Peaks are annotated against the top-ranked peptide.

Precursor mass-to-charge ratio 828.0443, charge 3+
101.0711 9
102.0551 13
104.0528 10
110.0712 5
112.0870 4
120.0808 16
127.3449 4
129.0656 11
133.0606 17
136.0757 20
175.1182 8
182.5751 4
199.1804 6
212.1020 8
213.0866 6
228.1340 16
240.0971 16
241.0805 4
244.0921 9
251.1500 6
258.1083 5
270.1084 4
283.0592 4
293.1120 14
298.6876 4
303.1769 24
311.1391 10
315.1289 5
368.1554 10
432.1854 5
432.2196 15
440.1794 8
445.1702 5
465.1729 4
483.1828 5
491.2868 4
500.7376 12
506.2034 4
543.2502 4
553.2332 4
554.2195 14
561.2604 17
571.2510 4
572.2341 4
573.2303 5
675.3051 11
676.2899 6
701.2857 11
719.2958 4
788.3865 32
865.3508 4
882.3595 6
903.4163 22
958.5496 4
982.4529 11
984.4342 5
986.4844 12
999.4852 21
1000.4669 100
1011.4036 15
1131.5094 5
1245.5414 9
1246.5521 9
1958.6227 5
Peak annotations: 101.07 -> Imm-Q, 102.06 -> a_1, 104.05 -> Imm-M, 112.09 -> Imm-R-NH3, 120.08 -> Imm-F, 136.08 -> Imm-Y, 175.12 -> y_1, 213.09 -> int(PN[Deamidated]), 228.13 -> int(LN), 240.10 -> b_2-H2O, 241.08 -> b_2-NH3, 244.09 -> int(QN[Deamidated]), 258.11 -> b_2, 293.11 -> int(YE), 303.18 -> y_2, 311.14 -> int(FY), 315.13 -> int(QN[Deamidated]A), 368.16 -> b_3-H2O, 432.22 -> y_3, 440.18 -> int(FYE), 483.18 -> b_4-H2O, 500.74 -> y_8 2+, 543.25 -> y_4-H2O, 554.22 -> b_5-H2O, 561.26 -> y_4, 572.23 -> b_5, 675.31 -> y_5, 701.29 -> b_6-H2O, 719.30 -> b_6, 788.39 -> y_6, 882.36 -> b_7, 903.42 -> y_7, 982.45 -> y_8-H2O, 1000.47 -> y_8, 1011.40 -> b_8, 1131.51 -> y_9, 1245.54 -> y_10, 1246.55 -> y_10 isotope
What it could be:
- EQQN[Deamidated]AFYEILNMPN[Deamidated]LNEEQR - 0.95
Modified residues: deamidation on N4 and deamidation on N14
Chemical formula: C106H160N28O39S
Precursor error: -0.3 ppm
Bonds covered: 15 of 19
Protein match: Immunoglobulin G-binding protein A (spa, P38507)
Location: 161-180
Protein's organism: Staphylococcus aureus
Order not fixed by the main ion series: E1-Q2, Q3-A5

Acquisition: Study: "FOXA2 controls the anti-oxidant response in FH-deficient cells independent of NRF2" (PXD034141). The material is from Mus musculus. The study examines how loss of fumarate hydratase (Fh1) and fumarate accumulation remodel chromatin and identifies FOXA2 as a regulator of anti-oxidant genes independent of NRF2. FOXA2 interactors were identified by RIME (rapid immunoprecipitation mass spectrometry of endogenous proteins) in Fh1 floxed control and Fh1-deficient mouse cells, with normal IgG pull-downs as controls, in triplicate. Conditions of this sample: strain: Fh1fl/fl cell line; material: cells; genotype: wild type (Fh1 floxed); time: 48 hours culture; extract: RIME immunoprecipitation, on-bead tryptic digest. The enzyme used for digestion was trypsin. Acquired on Q Exactive HF with HCD.